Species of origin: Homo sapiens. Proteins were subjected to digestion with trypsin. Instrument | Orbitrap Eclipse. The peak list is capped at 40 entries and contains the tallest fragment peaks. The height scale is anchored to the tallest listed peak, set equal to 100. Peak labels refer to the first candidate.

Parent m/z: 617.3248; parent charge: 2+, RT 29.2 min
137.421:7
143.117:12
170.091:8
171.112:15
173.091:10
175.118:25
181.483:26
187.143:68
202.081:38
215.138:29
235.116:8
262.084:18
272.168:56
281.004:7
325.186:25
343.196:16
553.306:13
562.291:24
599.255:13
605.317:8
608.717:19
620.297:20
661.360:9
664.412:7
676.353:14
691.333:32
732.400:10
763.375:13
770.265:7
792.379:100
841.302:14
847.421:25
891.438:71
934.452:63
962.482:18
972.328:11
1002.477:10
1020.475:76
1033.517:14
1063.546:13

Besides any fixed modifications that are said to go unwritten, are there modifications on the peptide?
No modification to report.

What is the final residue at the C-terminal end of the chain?
The residue is arginine (R).

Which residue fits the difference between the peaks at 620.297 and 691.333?
The spacing comes out at 71.036. That corresponds to alanine (A), residue mass 71.037.

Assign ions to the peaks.
175.12: y1 +R, 620.30: y6, 691.33: y7 +A, 792.38: y8 +T, 962.48: y10 +AV, 171.11: b2 +AV, 343.20: b4 +TA, 325.19: b4-H2O, 143.12: a2

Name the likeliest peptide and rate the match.
1. AVTAVTATAASDR, 99%